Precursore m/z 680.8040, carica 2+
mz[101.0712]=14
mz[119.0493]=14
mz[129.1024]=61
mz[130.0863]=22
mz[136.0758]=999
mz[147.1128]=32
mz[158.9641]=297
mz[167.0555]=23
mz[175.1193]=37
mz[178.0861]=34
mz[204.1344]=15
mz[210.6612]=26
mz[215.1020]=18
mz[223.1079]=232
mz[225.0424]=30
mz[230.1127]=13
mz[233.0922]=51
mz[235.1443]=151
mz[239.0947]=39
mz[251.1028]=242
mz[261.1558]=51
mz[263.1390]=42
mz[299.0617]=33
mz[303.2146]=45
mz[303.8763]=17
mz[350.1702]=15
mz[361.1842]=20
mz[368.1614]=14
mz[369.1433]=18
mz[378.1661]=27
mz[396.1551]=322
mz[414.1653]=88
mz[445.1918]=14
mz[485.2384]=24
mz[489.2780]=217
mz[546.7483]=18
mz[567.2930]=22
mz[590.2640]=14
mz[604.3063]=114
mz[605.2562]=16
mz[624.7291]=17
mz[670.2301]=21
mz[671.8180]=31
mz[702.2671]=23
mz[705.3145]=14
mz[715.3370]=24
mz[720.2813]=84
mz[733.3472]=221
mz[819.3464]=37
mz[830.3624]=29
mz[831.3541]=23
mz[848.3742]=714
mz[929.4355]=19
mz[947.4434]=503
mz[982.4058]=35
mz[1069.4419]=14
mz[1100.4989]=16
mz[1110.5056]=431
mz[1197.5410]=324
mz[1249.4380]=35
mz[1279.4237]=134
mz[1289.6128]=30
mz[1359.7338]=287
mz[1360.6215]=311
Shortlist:
1) YSYVDEDGERK | 0.99
Error: -0.6 ppm | Share of listed intensity explained: 73% | Protein's organism: Candidatus Nitrosocaldus | Order taken from the database: G8-E9
Peaks accounted for:
129.1024 → y1-H2O
130.0863 → y1-NH3
136.0758 → imm. Y
147.1128 → y1
215.1020 → int VD
223.1079 → a2
233.0922 → b2-H2O
235.1443 → int YV-CO
251.1028 → b2
263.1390 → int YV
303.2146 → y2
350.1702 → int SYV
378.1661 → int YVD
396.1551 → b3-H2O
414.1653 → b3
489.2780 → y4
546.7483 → y9-H2O^2+
590.2640 → y10-H2O^2+
604.3063 → y5
715.3370 → y6-H2O
733.3472 → y6
830.3624 → y7-H2O
831.3541 → y7-NH3
848.3742 → y7
929.4355 → y8-H2O
947.4434 → y8
1110.5056 → y9
1197.5410 → y10

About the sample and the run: The sample is from Candidatus Nitrosocaldus cavascurensis. Sample details: material: cell membrane fraction; medium: freshwater medium with 1 mM ammonium chloride and 1 mM pyruvate; setting: bioreactor batch culture at 68 °C, pH 7.0; extract: n-dodecyl-beta-D-maltoside solubilized membrane proteins, blue-native PAGE gel bands. The digesting enzyme was trypsin. The measurements were made on Q Exactive HF. The peak lists were processed by MaxQuant, which moves fragments of known charge to their 1+ m/z.